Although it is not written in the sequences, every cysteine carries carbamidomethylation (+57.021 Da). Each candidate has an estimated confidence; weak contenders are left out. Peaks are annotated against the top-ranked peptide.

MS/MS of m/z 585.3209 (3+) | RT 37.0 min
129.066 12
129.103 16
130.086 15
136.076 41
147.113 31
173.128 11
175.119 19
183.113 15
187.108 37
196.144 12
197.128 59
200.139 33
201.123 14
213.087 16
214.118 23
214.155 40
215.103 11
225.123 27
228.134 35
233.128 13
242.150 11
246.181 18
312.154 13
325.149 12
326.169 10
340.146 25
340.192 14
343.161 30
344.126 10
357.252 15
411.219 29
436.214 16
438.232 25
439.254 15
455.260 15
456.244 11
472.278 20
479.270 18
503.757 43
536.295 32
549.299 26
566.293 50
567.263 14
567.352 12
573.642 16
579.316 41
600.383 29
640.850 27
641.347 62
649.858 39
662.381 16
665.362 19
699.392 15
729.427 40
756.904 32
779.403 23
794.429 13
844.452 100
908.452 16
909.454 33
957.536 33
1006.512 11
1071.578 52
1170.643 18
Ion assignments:
- y1+ +K, 147.113
- y3+ +PL, 357.252
- y5+ +SR, 600.383
- y6+ +E, 729.427
- y7+ +D, 844.452
- y8+ +I, 957.536
- y8++, 479.270
- y9+ +N, 1071.578
- y9++, 536.295
- y10+ +V, 1170.643
- y11++ +Q, 649.858
- y12++ +V, 699.392
- y13++ +D, 756.904
- b2+ +QL, 242.150
- b4+ +DV, 456.244
- y1-H2O+, 129.103
- y1-NH3+, 130.086
- y11-H2O++, 640.850
- y11-NH3++, 641.347
- b2-NH3+, 225.123
- b3-NH3+, 340.146
- b4-H2O+, 438.232
- b5-H2O+, 566.293
- b6-H2O+, 665.362
- b7-H2O+, 779.403
- a2+, 214.155
- p-H2O+++, 579.316
- int(DV-CO), 187.108
- int(VQ-CO), 200.139
- int(VN), 214.118
- int(DV), 215.103
- int(VQ), 228.134
- int(DVQ), 343.161
- int(QVNI), 455.260
Proposed peptide: QLDVQVNIDESRPLK
Probability correct: 0.99
Alternative assignments: n/a
Mods: none | Elemental formula: C75H128N22O26 | Monoisotopic mass: 1752.9370 Da | Matched intensity: 65% | Bonds covered: 11 of 14 | Protein: Inter-alpha-trypsin inhibitor heavy chain H4-like (PSYICH_LOCUS13142, A0A9P0D8H6) | Residues: 194-208 | Precursor neutral mass: 1752.941 Da
Further peaks fit a co-eluting peptide: YPDMILSSSR (2+), giving y1+ 175.119, y4+ 436.214, y5+ 549.299, y6+ 662.381, y8+ 908.452

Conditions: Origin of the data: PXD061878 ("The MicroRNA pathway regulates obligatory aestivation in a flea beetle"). The sample under study is from Psylliodes chrysocephalus. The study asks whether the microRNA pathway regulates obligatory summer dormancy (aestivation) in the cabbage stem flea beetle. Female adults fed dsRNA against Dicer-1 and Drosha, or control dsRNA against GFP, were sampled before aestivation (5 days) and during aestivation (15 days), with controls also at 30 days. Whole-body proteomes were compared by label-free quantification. Sample details: material: whole body, adult females (pool of 4). Digestion: trypsin. How were the spectra acquired? On Q Exactive, using HCD.